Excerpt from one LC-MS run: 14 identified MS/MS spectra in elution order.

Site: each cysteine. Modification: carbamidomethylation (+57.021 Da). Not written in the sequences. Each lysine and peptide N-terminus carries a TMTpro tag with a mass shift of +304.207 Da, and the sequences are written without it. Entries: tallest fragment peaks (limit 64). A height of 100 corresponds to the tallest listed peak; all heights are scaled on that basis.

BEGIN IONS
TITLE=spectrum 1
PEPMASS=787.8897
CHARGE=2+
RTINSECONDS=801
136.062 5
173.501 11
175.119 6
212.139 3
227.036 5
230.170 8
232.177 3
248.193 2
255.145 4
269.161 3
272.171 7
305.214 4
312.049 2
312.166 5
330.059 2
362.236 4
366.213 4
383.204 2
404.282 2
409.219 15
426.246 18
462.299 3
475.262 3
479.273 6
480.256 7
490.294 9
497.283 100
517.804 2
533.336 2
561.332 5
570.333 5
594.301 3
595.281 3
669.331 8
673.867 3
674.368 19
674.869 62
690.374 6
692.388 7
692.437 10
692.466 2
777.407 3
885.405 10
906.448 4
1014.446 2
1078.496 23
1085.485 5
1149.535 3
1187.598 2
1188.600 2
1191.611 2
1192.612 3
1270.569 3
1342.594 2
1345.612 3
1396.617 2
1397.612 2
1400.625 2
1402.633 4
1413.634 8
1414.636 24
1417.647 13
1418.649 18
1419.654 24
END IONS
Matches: {"GQAESEGDAPGPR": "99%"}
Calculated mass: 1573.7657 Da | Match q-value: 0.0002 | Protein: Cell growth regulator with EF hand domain protein 1 (Cgref1, P97586) | Precursor neutral mass: 1573.765 Da | Stretches of unproven order: G7-D8, P10-G11
Identified fragments:
497.283  y_5
1078.496  b_8
426.246  y_4
409.219  y_4-NH3
885.405  y_9
490.294  b_2
669.331  y_7
480.256  y_5-NH3
272.171  y_2
690.374  b_4
175.119  y_1
1085.485  y_11
312.166  y_3-NH3
561.332  b_3
305.214  whole tag
255.145  y_2-NH3
906.448  b_6
362.236  b_1
1149.535  b_9
777.407  b_5
462.299  a_2
594.301  y_6-H2O
595.281  y_6-NH3
533.336  a_3
1014.446  y_10

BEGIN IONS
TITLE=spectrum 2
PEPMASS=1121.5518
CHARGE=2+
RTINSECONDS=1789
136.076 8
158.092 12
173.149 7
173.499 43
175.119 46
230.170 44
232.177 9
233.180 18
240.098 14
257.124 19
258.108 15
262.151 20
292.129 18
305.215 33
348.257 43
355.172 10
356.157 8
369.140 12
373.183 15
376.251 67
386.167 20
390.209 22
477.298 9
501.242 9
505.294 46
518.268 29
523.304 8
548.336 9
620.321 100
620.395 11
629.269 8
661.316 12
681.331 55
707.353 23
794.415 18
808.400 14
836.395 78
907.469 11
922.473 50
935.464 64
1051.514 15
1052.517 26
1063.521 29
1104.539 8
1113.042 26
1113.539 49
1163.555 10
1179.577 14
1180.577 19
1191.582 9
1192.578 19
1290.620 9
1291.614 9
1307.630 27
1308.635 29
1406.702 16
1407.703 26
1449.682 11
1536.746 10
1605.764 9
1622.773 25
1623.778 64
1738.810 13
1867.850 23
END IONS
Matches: {"AEDSEVQQEQIYQQSR": "99%"}
Calculated mass: 2241.0834 Da | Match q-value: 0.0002 | Protein: UPF0449 protein C19orf25 homolog (Q6AY72) | Precursor neutral mass: 2241.089 Da | Stretches of unproven order: none
Identified fragments:
620.321  b_3
836.395  b_5
376.251  b_1
935.464  b_6
681.331  y_5
922.473  y_7
1113.539  prec-NH3++ 13C
175.119  y_1
505.294  b_2
348.257  a_1
305.215  whole tag
1063.521  b_7
518.268  y_4
1308.635  y_10 13C
1307.630  y_10
1113.042  prec-NH3++
1407.703  y_11 13C
1622.773  y_13
707.353  b_4
390.209  y_3
386.167  QQE internal
262.151  y_2
257.124  QQ internal
1180.577  y_9 13C
794.415  y_6
292.129  YQ internal
1406.702  y_11
1051.514  y_8
373.183  y_3-NH3
258.108  QE internal
1179.577  y_9
808.400  a_5
240.098  QE-H2O internal
158.092  y_1-NH3
907.469  a_6
477.298  a_2
1191.582  b_8
501.242  y_4-NH3
136.076  Y immonium

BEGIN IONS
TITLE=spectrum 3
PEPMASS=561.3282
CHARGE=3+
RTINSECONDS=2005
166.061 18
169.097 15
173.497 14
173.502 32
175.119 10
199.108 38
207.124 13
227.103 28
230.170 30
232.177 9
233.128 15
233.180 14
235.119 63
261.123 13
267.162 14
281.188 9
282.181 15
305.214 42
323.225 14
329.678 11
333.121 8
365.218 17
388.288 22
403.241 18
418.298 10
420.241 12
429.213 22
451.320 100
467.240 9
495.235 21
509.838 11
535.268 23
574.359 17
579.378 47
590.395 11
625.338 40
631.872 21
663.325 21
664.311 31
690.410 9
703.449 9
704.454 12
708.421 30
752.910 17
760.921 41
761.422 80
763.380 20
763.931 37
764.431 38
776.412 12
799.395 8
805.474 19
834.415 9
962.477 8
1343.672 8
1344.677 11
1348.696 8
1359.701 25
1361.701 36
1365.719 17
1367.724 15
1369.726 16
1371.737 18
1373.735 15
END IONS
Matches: {"DDEVAQLRK": "99%"}
Calculated mass: 1680.9656 Da | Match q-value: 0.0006 | Protein: L-lactate dehydrogenase B chain (Ldhb, P42123) | Precursor neutral mass: 1680.963 Da | Stretches of unproven order: L7-R8
Identified fragments:
451.320  y_1
305.214  whole tag
664.311  b_3
535.268  b_2
631.872  y_8++
763.380  b_4
574.359  y_7++
420.241  b_1
509.838  y_6++
590.395  y_2-NH3
834.415  b_5
962.477  b_6

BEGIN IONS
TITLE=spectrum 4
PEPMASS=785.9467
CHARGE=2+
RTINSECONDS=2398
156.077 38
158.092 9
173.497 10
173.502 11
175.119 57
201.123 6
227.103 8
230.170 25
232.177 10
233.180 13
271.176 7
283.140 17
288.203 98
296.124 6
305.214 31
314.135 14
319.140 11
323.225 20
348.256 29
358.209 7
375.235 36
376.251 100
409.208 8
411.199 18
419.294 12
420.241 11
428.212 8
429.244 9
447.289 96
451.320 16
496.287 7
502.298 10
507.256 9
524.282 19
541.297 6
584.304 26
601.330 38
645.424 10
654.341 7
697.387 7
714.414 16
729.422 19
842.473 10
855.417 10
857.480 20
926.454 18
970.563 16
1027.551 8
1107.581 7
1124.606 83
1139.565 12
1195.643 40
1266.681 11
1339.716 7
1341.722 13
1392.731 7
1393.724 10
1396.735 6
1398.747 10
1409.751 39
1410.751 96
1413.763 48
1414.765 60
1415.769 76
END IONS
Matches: {"AAPGQQLPESLR": "99%"}
Calculated mass: 1569.8799 Da | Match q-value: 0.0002 | Protein: Phosphoethanolamine/phosphocholine phosphatase 1 (Phospho1, G3V6P4) | Precursor neutral mass: 1569.879 Da | Stretches of unproven order: G4-Q5, P8-E9
Identified fragments:
376.251  b_1
288.203  y_2
447.289  b_2
1124.606  y_10
175.119  y_1
1195.643  y_11
601.330  y_5
375.235  y_3
305.214  whole tag
348.256  a_1
584.304  y_5-NH3
857.480  b_6
729.422  b_5
524.282  PGQQL internal
411.199  PGQQ internal
283.140  PGQ internal
970.563  b_7
714.414  y_6
314.135  PES internal
419.294  a_2
842.473  y_7
158.092  y_1-NH3
227.103  PE internal
1027.551  y_9
1107.581  y_10-NH3
271.176  y_2-NH3
697.387  y_6-NH3
358.209  y_3-NH3
201.123  SL internal
296.124  PES-H2O internal

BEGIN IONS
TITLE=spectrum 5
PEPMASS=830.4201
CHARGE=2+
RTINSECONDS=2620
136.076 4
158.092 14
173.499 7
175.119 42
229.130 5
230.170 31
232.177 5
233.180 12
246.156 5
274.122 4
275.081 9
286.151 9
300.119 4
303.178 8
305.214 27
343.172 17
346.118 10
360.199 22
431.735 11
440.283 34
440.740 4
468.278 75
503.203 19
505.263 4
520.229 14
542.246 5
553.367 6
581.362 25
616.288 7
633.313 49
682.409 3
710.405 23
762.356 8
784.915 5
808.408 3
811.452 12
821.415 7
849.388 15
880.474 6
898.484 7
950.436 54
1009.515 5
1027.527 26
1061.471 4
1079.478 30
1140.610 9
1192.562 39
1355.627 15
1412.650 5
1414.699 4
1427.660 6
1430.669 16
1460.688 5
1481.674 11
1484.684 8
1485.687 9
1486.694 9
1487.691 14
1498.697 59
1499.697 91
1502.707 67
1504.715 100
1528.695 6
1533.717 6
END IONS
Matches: {"YIETSELCGGAR": "99%"}
Calculated mass: 1658.8259 Da | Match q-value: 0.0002 | Protein: Dynamin-1-like protein (Dnm1l, O35303) | Precursor neutral mass: 1658.826 Da | Stretches of unproven order: none
Identified fragments:
468.278  b_1
950.436  y_9
633.313  y_6
175.119  y_1
1192.562  y_11
440.283  a_1
1079.478  y_10
305.214  whole tag
1027.527  b_6
581.362  b_2
710.405  b_3
360.199  y_4
503.203  y_5-NH3
343.172  y_4-NH3
849.388  y_8
520.229  y_5
158.092  y_1-NH3
811.452  b_4
346.118  CGGA internal
275.081  CGG internal
1140.610  b_7
286.151  y_3-NH3
762.356  y_7
303.178  y_3
898.484  b_5
821.415  prec-H2O++
616.288  y_6-NH3
880.474  b_5-H2O
553.367  a_2
229.130  y_2-NH3
1009.515  b_6-H2O
246.156  y_2
136.076  Y immonium
274.122  LC internal
1061.471  y_10-H2O
682.409  a_3

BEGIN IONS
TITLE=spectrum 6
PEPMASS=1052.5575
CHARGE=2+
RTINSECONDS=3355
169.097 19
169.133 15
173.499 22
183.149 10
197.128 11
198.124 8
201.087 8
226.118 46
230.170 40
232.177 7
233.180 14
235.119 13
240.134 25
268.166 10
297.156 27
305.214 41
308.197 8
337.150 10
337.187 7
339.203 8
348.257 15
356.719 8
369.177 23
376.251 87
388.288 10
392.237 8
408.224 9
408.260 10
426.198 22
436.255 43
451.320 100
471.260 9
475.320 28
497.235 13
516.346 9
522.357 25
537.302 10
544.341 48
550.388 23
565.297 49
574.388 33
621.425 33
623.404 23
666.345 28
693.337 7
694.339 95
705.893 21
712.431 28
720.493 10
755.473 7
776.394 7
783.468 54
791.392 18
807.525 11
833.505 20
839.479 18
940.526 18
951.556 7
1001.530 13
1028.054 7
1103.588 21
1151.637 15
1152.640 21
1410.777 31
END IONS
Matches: {"MEEPPIYTSETAK": "99%"}
Calculated mass: 2103.1055 Da | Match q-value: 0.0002 | Protein: Cilia- and flagella-associated protein 36 (Cfap36, Q4V8E4) | Precursor neutral mass: 2103.100 Da | Stretches of unproven order: P5-I6, S9-E10
Identified fragments:
451.320  y_1
694.339  b_3
565.297  b_2
436.255  b_1
305.214  whole tag
1410.777  y_10
666.345  a_3
522.357  y_2
623.404  y_3
1103.588  y_7
705.893  y_10++
839.479  y_5
791.392  b_4
940.526  y_6
1001.530  b_6
537.302  a_2
408.260  a_1
471.260  PPIY internal
308.197  PPI internal
Likely co-fragmented peptide: APAPAAPAAEPQAEAPVASSEQSVAVK, 3+, precursor 1051.57. Ions: b_3 544.341, y_2 550.388, y_3 621.425, b_5 712.431, y_4 720.493, b_6 783.468, y_5 807.525, b_8 951.556, b_10 1151.637

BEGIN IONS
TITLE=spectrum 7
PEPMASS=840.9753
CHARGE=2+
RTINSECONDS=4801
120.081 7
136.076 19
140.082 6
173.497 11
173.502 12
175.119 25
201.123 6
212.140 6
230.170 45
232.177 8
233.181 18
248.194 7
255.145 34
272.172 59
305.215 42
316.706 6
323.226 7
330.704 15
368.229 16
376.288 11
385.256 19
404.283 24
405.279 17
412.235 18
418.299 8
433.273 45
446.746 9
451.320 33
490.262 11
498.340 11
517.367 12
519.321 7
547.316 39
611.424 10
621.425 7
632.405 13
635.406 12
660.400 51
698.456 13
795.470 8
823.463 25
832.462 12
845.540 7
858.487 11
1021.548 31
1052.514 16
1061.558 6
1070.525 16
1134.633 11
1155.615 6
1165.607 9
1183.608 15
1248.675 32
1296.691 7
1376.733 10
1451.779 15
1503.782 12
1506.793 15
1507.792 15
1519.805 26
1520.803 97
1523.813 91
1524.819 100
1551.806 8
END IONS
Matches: {"QNIYCSLILPR": "99%"}
Calculated mass: 1679.9354 Da | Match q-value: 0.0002 | Protein: Coiled-coil domain-containing protein 127 (Ccdc127, Q6PEB9) | Precursor neutral mass: 1679.936 Da | Stretches of unproven order: none
Identified fragments:
272.172  y_2
660.400  b_3
433.273  b_1
305.215  whole tag
547.316  b_2
255.145  y_2-NH3
1248.675  y_10
1021.548  y_8
823.463  b_4
175.119  y_1
385.256  y_3
136.076  Y immonium
405.279  a_1
1052.514  b_6-H2O
1070.525  b_6
368.229  y_3-NH3
1183.608  b_7
698.456  y_6
632.405  a_3
832.462  prec-NH3++
858.487  y_7
498.340  y_4
1134.633  y_9
611.424  y_5
1165.607  b_7-H2O
795.470  a_4
519.321  a_2
1296.691  b_8
1155.615  a_7
201.123  SL internal

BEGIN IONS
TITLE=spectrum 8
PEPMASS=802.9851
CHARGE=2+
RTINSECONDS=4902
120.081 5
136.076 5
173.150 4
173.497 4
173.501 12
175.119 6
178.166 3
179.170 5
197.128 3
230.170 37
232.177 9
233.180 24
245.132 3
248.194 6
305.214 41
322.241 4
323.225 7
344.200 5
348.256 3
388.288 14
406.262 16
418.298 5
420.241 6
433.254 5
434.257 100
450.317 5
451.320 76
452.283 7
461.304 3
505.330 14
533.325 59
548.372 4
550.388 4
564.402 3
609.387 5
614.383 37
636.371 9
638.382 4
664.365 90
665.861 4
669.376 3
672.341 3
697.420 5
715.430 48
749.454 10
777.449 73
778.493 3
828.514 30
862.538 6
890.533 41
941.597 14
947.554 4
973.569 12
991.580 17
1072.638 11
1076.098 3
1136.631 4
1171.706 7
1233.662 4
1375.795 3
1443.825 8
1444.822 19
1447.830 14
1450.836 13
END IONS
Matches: {"EVMLLTYK": "99%"}
Calculated mass: 1603.9504 Da | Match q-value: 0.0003 | Precursor neutral mass: 1603.956 Da | Stretches of unproven order: none
Identified fragments:
434.257  b_1
664.365  b_3
451.320  y_1
777.449  b_4
533.325  b_2
715.430  y_3
890.533  b_5
305.214  whole tag
614.383  y_2
828.514  y_4
991.580  b_6
406.262  a_1
941.597  y_5
505.330  a_2
973.569  b_6-H2O
1072.638  y_6
749.454  a_4
636.371  a_3
1171.706  y_7
862.538  a_5
697.420  y_3-H2O
136.076  Y immonium
344.200  VML internal
1136.631  b_7-H2O
245.132  ML internal

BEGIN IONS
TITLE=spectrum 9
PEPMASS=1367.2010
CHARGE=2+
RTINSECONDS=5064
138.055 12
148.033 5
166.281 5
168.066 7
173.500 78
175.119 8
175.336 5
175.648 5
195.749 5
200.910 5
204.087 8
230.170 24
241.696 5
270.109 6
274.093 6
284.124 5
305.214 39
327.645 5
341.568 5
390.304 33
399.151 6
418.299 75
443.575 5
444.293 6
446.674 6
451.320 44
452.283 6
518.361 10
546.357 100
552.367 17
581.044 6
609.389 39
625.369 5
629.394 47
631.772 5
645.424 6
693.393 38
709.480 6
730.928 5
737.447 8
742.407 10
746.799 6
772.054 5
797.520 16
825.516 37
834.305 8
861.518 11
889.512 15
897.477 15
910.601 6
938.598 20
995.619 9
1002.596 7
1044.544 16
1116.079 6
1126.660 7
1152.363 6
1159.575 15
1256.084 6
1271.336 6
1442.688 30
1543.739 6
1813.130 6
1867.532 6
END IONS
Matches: {"LQM[Oxidation]PVLGMTPADDFCQGTK": "99%"}
Calculated mass: 2732.3833 Da | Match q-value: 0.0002 | Protein: Dihydropyrimidinase-related protein 4 (Dpysl4, Q62951) | Precursor neutral mass: 2732.387 Da | Stretches of unproven order: P4-V5, G7-M8, P10-D12
Identified fragments:
546.357  b_2
418.299  b_1
629.394  b_3-CH4SO
451.320  y_1
609.389  y_3
305.214  whole tag
693.393  b_3
825.516  b_5-CH4SO
390.304  a_1
1442.688  y_10
938.598  b_6-CH4SO
552.367  y_2
1044.544  y_6
889.512  b_5
897.477  y_5
1159.575  y_7
861.518  a_5
518.361  a_2
995.619  b_7-CH4SO
737.447  y_4
1126.660  b_8-CH4SO
1002.596  b_6
1543.739  y_11
399.151  PADD internal
284.124  PAD internal

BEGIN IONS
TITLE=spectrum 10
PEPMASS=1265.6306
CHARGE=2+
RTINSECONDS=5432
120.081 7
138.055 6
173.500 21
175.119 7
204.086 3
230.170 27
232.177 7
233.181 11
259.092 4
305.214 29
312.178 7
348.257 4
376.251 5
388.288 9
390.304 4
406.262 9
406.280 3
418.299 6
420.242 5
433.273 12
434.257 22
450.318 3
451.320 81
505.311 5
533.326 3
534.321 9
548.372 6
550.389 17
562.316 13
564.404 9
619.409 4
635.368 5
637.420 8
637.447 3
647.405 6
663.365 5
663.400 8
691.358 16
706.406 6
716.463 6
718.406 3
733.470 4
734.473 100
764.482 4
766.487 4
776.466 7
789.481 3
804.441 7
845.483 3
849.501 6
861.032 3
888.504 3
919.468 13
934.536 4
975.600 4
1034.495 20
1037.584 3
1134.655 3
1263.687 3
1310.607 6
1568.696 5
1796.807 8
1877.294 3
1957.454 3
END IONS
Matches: {"EQELDDFEEELDPSVK": "90%"}
Calculated mass: 2529.2619 Da | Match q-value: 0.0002 | Precursor neutral mass: 2529.247 Da | Stretches of unproven order: F7-E8
Identified fragments:
734.473  y_4
451.320  y_1
305.214  whole tag
434.257  b_1
1034.495  b_6
550.389  y_2
691.358  b_3
919.468  b_5
562.316  b_2
406.262  a_1
534.321  a_2
637.420  y_3
1796.807  b_12
804.441  b_4
120.081  F immonium
1310.607  b_8
849.501  y_5
716.463  y_4-H2O
1568.696  b_10
663.365  a_3
259.092  EE internal
619.409  y_3-H2O

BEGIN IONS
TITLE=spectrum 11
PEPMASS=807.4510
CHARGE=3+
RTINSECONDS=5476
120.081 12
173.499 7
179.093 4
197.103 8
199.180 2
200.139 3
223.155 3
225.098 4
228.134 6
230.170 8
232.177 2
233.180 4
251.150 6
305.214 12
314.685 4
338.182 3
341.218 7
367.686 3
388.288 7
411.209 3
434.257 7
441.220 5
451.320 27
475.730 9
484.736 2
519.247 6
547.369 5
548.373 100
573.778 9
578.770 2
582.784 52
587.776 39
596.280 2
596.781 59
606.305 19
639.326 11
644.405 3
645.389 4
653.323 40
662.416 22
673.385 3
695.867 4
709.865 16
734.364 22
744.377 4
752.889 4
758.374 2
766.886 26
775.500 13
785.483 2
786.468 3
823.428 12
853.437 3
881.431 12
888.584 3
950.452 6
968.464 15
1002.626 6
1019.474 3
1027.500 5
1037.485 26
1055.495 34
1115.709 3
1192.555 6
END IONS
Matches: {"EGDQFSSHLINLLNPK": "99%"}
Calculated mass: 2419.3357 Da | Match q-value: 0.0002 | Protein: Phospholipase A-2-activating protein (Plaa, P54319) | Precursor neutral mass: 2419.331 Da | Stretches of unproven order: G2-D3
Identified fragments:
548.373  y_2
596.781  b_8++
653.323  b_9++
587.776  b_8-H2O++
1055.495  b_7
451.320  y_1
766.886  b_11++
1037.485  b_7-H2O
662.416  y_3
734.364  b_4
606.305  b_3
709.865  b_10++
968.464  b_6
775.500  y_4
881.431  b_5
305.214  whole tag
823.428  b_12++
120.081  F immonium
197.103  SH-CO internal
341.218  LIN internal
434.257  b_1
228.134  IN internal
1002.626  y_6
950.452  b_6-H2O
251.150  HL internal
1192.555  b_8
1027.500  a_7
645.389  y_3-NH3
225.098  SH internal
1115.709  y_7
644.405  y_3-H2O
200.139  IN-CO internal
853.437  a_5
223.155  HL-CO internal
888.584  y_5
338.182  SHL internal
758.374  b_11-NH3++

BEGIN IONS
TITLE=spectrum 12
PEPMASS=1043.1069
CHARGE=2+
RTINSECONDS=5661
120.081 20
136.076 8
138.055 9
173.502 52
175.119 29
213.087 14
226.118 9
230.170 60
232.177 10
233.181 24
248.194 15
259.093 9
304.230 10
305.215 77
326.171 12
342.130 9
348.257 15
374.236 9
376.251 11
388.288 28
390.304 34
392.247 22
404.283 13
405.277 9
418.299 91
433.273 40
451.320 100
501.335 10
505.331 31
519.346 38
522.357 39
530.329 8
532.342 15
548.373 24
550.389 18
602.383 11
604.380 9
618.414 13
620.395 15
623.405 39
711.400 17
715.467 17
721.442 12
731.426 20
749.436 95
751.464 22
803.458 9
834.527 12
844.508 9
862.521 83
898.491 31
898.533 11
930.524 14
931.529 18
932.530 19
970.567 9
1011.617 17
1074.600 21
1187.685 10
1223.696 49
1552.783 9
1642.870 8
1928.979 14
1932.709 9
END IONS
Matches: {"LTTELPDLFQTAK": "99%"}
Calculated mass: 2084.2015 Da | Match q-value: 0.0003 | Precursor neutral mass: 2084.199 Da | Stretches of unproven order: P6-D7
Identified fragments:
451.320  y_1
749.436  b_4
418.299  b_1
862.521  b_5
305.215  whole tag
1223.696  y_8
623.405  y_3
522.357  y_2
519.346  b_2
390.304  a_1
505.331  y_2-NH3
751.464  y_4
1074.600  b_7
731.426  b_4-H2O
120.081  F immonium
1011.617  y_6
620.395  b_3
213.087  PD internal
721.442  a_4
326.171  LPD internal
834.527  a_5
898.533  y_5
602.383  b_3-H2O
1187.685  b_8
501.335  b_2-H2O
844.508  b_5-H2O
Likely co-fragmented peptide: QVAAEFSDAVTEEILR, 2+, precursor 1041.55. Ions: y_1 175.119, y_4 530.329, b_2 532.342, b_5 803.458, y_8 930.524, b_12 1552.783

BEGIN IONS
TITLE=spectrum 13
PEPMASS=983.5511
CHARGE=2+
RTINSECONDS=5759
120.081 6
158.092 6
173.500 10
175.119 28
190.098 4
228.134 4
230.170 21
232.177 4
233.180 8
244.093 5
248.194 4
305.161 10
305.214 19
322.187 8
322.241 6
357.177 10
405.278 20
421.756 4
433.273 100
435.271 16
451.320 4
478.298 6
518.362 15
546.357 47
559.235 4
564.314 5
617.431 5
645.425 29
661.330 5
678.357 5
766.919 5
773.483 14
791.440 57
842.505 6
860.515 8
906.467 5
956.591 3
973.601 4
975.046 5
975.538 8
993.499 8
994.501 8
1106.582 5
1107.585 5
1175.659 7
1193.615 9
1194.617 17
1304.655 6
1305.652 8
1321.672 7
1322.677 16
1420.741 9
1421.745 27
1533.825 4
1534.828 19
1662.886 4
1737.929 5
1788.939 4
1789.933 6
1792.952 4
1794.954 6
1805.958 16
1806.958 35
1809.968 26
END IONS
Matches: {"QIVQSISDLNEIFR": "99%"}
Calculated mass: 1965.0856 Da | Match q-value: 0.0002 | Precursor neutral mass: 1965.088 Da | Stretches of unproven order: none
Identified fragments:
433.273  b_1
791.440  y_6
546.357  b_2
645.425  b_3
175.119  y_1
405.278  a_1
305.214  whole tag
435.271  y_3
518.362  a_2
773.483  b_4
357.177  LNE internal
305.161  y_2-NH3
1193.615  y_10
1420.741  y_12
994.501  y_8 13C
1305.652  y_11-NH3 13C
993.499  y_8
322.187  y_2
860.515  b_5
1175.659  b_8
1321.672  y_11
842.505  b_5-H2O
1304.655  y_11-NH3
120.081  F immonium
158.092  y_1-NH3
1107.585  y_9 13C
564.314  y_4
617.431  a_3
906.467  y_7
244.093  NE internal
1106.582  y_9
678.357  y_5
1533.825  y_13
973.601  b_6
228.134  VQ internal

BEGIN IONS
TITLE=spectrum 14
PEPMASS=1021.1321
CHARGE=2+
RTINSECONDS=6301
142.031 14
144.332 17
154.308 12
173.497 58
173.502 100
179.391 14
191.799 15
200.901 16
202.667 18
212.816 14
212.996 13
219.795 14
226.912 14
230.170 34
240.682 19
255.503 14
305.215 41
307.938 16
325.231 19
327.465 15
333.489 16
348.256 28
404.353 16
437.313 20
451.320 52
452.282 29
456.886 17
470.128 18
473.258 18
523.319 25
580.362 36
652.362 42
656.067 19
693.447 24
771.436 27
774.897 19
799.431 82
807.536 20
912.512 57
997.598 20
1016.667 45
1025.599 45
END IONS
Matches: {"FAEFLLPLLIEK": "99%"}
Calculated mass: 2040.2520 Da | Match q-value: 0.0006 | Precursor neutral mass: 2040.250 Da | Stretches of unproven order: P7-L9
Identified fragments:
799.431  b_4
912.512  b_5
451.320  y_1
1025.599  b_6
1016.667  y_6
652.362  b_3
305.215  whole tag
580.362  y_2
452.282  b_1
771.436  a_4
523.319  b_2
693.447  y_3
997.598  a_6
437.313  LLPL internal

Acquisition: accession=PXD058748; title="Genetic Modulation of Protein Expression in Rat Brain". The sample material stems from Rattus norvegicus. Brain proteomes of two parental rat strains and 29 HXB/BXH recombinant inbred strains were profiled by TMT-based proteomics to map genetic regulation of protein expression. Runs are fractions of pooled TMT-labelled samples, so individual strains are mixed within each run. Sample conditions: material: whole brain. Digestion: trypsin. Run on Orbitrap Fusion, fragmented with HCD.